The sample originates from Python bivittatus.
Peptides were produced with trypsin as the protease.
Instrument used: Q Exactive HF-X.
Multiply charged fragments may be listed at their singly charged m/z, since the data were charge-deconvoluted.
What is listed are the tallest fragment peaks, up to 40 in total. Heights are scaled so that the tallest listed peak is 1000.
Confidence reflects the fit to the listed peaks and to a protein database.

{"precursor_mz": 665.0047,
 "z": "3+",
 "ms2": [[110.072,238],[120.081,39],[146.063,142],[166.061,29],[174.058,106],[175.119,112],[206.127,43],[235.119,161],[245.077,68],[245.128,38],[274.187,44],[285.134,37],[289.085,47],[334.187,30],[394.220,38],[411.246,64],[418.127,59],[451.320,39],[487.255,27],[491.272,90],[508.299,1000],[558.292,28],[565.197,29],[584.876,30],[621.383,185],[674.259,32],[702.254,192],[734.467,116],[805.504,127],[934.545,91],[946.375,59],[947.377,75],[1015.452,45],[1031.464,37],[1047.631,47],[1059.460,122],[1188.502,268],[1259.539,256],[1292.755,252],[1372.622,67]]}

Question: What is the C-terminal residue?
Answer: Arginine [R].

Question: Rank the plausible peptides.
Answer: [+42.0106]-MDEFHPFIEALLPHVR 99%

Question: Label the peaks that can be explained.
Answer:
110.072,Imm-H
120.081,Imm-F
146.063,a1
174.058,b1
175.119,y1
206.127,y3^2
235.119,internal HP
245.077,internal DE
245.128,internal PF
274.187,y2
285.134,internal FH
289.085,b2
334.187,internal PHV
394.220,y3-17
411.246,y3
418.127,b3
487.255,internal PFIE
491.272,y4-17
508.299,y4
558.292,internal PFIEA
565.197,b4
621.383,y5
674.259,a5
702.254,b5
734.467,y6
805.504,y7
934.545,y8
946.375,b7
1031.464,a8
1047.631,y9
1059.460,b8
1188.502,b9
1259.539,b10
1372.622,b11

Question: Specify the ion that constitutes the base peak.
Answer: At m/z 508.299: y4, corresponding to the last 4 residues (PHVR), charge 1+.